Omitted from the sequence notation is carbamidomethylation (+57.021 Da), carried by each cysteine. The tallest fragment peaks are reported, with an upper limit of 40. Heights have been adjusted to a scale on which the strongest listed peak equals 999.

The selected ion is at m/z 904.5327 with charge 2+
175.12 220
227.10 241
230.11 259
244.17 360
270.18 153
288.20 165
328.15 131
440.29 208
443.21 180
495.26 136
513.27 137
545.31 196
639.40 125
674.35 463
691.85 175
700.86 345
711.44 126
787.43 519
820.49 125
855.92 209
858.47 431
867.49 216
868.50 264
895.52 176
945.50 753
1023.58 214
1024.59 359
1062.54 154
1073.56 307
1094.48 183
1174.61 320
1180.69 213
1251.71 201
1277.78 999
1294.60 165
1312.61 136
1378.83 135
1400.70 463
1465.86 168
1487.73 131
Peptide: QTLSTPGTVVLGTIPVPK - 90%
PTMs: none
Molecular formula: C82H142N20O25
Bonds covered: 7 of 17
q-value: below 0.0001
Protein's organism: Cricetulus griseus
Residues the ladder does not order: Q1-T2, P6-L11, G12-I14, P15-V16, P17-K18
Matched peaks:
175.12 220 n/a
227.10 241 n/a
230.11 259 b2
244.17 360 y2
270.18 153 n/a
288.20 165 n/a
328.15 131 n/a
440.29 208 y4
443.21 180 n/a
495.26 136 n/a
513.27 137 b5-H2O
545.31 196 n/a
639.40 125 y13 2+
674.35 463 n/a
691.85 175 n/a
700.86 345 n/a
711.44 126 y7
787.43 519 n/a
820.49 125 n/a
855.92 209 n/a
858.47 431 n/a
867.49 216 n/a
868.50 264 n/a
895.52 176 prec-H2O 2+
945.50 753 n/a
1023.58 214 n/a
1024.59 359 n/a
1062.54 154 n/a
1073.56 307 n/a
1094.48 183 n/a
1174.61 320 n/a
1180.69 213 n/a
1251.71 201 n/a
1277.78 999 y13
1294.60 165 n/a
1312.61 136 n/a
1378.83 135 y14
1400.70 463 n/a
1465.86 168 y15
1487.73 131 n/a
Further peaks fit a co-eluting peptide: LGVMTYSDSGTLSPETQSAIEQEIR [z=3] - y1 175.12, b3 270.18, y2 288.20, y4 545.31, y5 674.35, y6 787.43, y7 858.47, y8 945.50, y9 1073.56, y10 1174.61, b13 1312.61, y12 1400.70, y13 1487.73

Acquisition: The sample was taken from Cricetulus griseus. Sample details: strain: CHO-K1GS (non-antibody producing); material: cell pellet; medium: CD FortiCHO with 4 mM L-glutamine; treatment: cycloheximide before harvest; dose: 100 µg/ml for 5 min; time: 96 h (exponential phase). Protease for the digest: trypsin. Fragment spectra were generated by HCD and measured on Orbitrap Eclipse.